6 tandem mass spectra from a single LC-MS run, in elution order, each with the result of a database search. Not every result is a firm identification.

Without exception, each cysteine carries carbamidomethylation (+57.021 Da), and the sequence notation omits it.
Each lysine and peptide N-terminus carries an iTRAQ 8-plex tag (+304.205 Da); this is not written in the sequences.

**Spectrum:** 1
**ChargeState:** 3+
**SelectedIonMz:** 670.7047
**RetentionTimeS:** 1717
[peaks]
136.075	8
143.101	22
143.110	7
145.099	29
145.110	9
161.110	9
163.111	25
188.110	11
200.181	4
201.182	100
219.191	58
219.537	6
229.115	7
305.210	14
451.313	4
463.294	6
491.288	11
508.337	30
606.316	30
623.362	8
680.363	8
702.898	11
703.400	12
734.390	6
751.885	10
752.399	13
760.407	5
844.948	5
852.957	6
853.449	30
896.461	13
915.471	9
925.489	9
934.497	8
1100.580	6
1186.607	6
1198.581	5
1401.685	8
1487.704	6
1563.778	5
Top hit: WDGKYEDGK
Estimated confidence: 99%
Other possibilities: none
Peak assignments: 508.337 y2 | 606.316 b2 | 305.210 whole tag | 752.399 y4 | 703.400 y7(2+)+i | 491.288 b1 | 702.898 y7(2+) | 751.885 b7(2+) | 915.471 y5 | 136.075 imm(Y) | 623.362 y3 | 463.294 a1 | 734.390 y4-18 | 760.407 y8(2+) | 451.313 y1

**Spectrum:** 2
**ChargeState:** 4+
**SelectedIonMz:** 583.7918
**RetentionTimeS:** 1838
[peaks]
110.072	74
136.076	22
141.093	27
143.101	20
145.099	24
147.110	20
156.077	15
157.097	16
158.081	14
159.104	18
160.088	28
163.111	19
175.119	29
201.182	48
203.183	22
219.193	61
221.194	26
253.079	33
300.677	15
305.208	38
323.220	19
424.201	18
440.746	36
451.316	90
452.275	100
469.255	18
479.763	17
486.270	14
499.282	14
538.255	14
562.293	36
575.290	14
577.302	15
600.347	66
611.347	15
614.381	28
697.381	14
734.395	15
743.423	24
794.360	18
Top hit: GGSLDNNCDVLSGQCK
Estimated confidence: 60%
Other possibilities: none
Peak assignments: 451.316 y1 | 611.347 y2 | 734.395 b5

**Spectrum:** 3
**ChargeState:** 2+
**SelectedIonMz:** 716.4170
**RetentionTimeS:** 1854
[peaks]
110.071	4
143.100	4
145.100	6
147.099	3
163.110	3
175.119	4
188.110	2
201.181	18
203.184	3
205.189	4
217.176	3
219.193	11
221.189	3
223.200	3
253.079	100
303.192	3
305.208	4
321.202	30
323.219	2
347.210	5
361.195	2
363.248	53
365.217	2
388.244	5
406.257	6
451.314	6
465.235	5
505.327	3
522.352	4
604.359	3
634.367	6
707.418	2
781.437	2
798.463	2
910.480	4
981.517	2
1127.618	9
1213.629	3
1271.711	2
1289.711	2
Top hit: TVEFEAK
Estimated confidence: 90%
Other possibilities: none
Peak assignments: 451.314 y1 | 406.257 b1 | 634.367 b3 | 910.480 b5 | 522.352 y2 | 505.327 b2 | 781.437 b4 | 981.517 b6 | 707.418 parent-18(2+) | 798.463 y4

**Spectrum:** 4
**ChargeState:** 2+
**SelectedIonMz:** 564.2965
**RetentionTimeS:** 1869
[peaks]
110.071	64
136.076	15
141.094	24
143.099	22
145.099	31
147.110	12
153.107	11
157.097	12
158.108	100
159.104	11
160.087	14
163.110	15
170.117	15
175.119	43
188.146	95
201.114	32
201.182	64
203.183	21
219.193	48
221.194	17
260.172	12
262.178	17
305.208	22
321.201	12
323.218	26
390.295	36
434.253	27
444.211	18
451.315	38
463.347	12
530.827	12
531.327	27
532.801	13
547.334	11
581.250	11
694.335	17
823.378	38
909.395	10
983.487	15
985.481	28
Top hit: EIMGMSR
Estimated confidence: 90%
Other possibilities: none
Peak assignments: 175.119 y1 | 434.253 b1 | 305.208 whole tag | 694.335 y6 | 581.250 y5 | 547.334 b2

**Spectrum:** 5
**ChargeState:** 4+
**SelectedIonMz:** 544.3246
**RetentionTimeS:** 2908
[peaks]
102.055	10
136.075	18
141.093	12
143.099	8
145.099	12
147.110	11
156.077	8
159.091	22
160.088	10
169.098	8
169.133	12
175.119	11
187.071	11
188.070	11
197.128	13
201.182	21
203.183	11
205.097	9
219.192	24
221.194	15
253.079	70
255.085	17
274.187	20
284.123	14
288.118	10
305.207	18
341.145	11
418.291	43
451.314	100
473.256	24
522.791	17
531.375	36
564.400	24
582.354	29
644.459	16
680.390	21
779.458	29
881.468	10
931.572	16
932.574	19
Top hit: HIFENVIGPEGILK
Estimated confidence: 90%
Other possibilities: none
Peak assignments: 451.314 y1 | 473.256 b5(2+) | 564.400 y2 | 274.187 y2-17(2+) | 522.791 b6(2+) | 284.123 internal GPE | 341.145 internal GPEG | 102.055 imm(E)

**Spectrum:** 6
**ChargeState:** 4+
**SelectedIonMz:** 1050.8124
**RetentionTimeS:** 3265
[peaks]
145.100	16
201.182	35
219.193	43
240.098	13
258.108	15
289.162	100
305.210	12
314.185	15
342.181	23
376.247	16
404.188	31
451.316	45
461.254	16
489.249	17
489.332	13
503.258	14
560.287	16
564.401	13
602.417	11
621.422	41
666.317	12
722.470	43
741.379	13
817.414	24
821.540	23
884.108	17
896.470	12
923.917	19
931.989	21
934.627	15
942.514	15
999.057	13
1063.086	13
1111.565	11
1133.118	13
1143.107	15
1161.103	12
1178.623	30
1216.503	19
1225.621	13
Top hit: GPIPTEHFSAIHAEAPDFVEMSVEQEILVTGIK
Estimated confidence: 90%
Other possibilities: none
Peak assignments: 451.316 y1 | 722.470 y4 | 621.422 y3 | 817.414 b20(3+) | 821.540 y5 | 931.989 b15(2+) | 934.627 y6 | 741.379 b18(3+) | 564.401 y2 | 1225.621 b20(2+) | 896.470 b14(2+) | 1161.103 b19(2+) | 1111.565 b18(2+)

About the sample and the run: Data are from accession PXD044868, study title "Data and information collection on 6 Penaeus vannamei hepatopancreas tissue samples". Species sampled: Penaeus vannamei. Experimental condition: material: hepatopancreas; treatment: white spot syndrome virus infection; time: 12 h post infection. The enzyme used for digestion was trypsin. The experiment used Q Exactive HF as its mass spectrometer.